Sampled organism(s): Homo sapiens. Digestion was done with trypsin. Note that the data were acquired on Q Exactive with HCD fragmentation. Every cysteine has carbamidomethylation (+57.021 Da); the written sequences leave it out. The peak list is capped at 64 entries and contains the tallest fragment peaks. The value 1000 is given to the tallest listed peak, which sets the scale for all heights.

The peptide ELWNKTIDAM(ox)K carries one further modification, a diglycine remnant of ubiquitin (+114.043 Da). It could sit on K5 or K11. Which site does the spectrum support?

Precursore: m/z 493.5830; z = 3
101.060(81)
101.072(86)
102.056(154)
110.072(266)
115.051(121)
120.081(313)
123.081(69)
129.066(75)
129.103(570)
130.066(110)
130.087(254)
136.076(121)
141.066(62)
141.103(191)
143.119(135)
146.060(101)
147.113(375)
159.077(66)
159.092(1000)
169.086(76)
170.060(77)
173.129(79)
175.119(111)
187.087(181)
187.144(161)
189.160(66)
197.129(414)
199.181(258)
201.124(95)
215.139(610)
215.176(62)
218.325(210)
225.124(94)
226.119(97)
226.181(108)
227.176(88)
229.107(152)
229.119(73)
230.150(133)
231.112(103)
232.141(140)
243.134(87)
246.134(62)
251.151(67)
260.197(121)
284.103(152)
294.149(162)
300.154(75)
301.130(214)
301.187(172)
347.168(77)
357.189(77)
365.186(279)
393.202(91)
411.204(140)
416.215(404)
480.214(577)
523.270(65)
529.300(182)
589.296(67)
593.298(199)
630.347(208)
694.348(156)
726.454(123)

ion(s): y(1)+ at 147.113, y(3)+ at 365.186 and y(4)+ at 480.214 | fits: K5 | does not fit: K11. The modification is on K5: ELWNK(gg)TIDAM(ox)K.

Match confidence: 99%
Matched peaks:
a(1)+	102.056
y(1)-H2O+	129.103
y(1)-NH3+	130.087
y(1)+	147.113
imm W	159.092
a(2)+	215.139
b(2)-H2O+	225.124
y(2)-CH4SO+	230.150
b(2)+	243.134
y(2)+	294.149
internal IDA	300.154
y(3)-CH4SO+	301.187
y(3)+	365.186
b(5)++	393.202
b(3)-H2O+	411.204
y(4)-CH4SO+	416.215
y(4)+	480.214
y(5)-CH4SO+	529.300
y(5)+	593.298
y(6)-CH4SO+	630.347
y(6)+	694.348